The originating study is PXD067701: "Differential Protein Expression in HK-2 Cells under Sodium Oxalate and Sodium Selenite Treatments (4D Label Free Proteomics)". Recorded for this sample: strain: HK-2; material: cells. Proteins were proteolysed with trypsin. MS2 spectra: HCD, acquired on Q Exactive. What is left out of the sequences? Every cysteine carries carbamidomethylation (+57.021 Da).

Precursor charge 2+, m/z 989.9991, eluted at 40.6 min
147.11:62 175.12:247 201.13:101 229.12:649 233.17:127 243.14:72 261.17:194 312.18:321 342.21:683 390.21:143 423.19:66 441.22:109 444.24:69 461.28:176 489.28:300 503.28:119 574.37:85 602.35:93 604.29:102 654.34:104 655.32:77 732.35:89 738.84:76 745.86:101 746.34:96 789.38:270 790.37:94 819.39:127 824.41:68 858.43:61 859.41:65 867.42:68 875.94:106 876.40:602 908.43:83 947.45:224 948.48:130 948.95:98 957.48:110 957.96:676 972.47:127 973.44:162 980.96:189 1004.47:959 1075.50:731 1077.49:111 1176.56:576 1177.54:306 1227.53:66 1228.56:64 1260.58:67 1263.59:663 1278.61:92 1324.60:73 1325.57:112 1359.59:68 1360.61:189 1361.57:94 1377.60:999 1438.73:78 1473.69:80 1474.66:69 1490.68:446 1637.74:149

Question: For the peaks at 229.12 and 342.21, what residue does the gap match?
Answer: Observed 113.09, residue mass 113.08, matched to leucine or isoleucine (L/I).

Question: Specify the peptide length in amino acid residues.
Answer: Residue count: 19.

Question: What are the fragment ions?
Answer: 1377.60 [y14]; 1004.47 [y10]; 1075.50 [y11]; 342.21 [b3]; 1263.59 [y13]; 229.12 [b2]; 876.40 [y8]; 1176.56 [y12]; 1490.68 [y15]; 312.18 [y2]; 489.28 [b4]; 789.38 [y7]; 175.12 [y1]; 947.45 [y9]; 980.96 [prec-H2O^2]; 1360.61 [y14-NH3]; 461.28 [a4]; 1637.74 [y16]; 390.21 [internal ELF]; 819.39 [y16^2]; 441.22 [y3]; 875.94 [y17^2]; 604.29 [y4]; 201.13 [a2]; 745.86 [y15^2]; 602.35 [b5]; 732.35 [y6]; 574.37 [a5]; 1473.69 [y15-NH3]; 243.14 [internal EL]; 867.42 [y17-NH3^2]; 1359.59 [y14-H2O]

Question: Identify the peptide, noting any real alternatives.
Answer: VELFLNSTAGASGGAYEHR
Match probability: 0.99

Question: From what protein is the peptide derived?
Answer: Heterogeneous nuclear ribonucleoprotein H (HNRNPH1, P31943), residues 357 to 375.